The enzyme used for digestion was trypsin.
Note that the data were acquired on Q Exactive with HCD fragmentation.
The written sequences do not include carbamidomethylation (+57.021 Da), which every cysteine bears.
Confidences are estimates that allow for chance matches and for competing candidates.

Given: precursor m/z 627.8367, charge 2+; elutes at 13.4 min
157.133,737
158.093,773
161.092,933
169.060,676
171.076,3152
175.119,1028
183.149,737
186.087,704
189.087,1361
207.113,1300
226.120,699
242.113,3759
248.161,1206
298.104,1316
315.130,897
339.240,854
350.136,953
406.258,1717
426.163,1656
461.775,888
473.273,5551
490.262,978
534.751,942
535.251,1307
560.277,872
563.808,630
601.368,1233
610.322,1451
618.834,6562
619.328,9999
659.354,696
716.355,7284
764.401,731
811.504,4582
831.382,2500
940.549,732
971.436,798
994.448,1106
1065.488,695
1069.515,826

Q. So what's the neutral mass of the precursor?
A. The expression (m/z − 1.00728) × 2 evaluates to 1253.659 Da.

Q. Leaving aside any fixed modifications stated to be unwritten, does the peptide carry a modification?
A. Modifications to report: none.

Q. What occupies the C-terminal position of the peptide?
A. Residue: lysine (K).

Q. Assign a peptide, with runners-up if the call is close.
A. QGEEPLKPQTK - 99%

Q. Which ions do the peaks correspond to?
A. 248.161 is y(2)+, 473.273 is y(4)+, 601.368 is y(5)+, 811.504 is y(7)+, 406.258 is y(7)++, 940.549 is y(8)+, 563.808 is y(10)++, 186.087 is b(2)+, 315.130 is b(3)+, 461.775 is y(8)-H2O++, 169.060 is b(2)-NH3+, 298.104 is b(3)-NH3+, 426.163 is b(4)-H2O+, 764.401 is b(7)-H2O+, 158.093 is a(2)+, 618.834 is prec-H2O++, 619.328 is prec-NH3++, 226.120 is int PQ, 339.240 is int PLK

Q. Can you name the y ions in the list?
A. y2, y4, y5, y7, y8 and y10.

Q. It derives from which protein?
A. Protein NOI4-like (LOC107803671, A0A1S4B268, Nicotiana tabacum), residues 54 to 64.

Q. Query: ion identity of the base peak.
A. m/z 619.328: prec-NH3++, the whole peptide after loss of ammonia.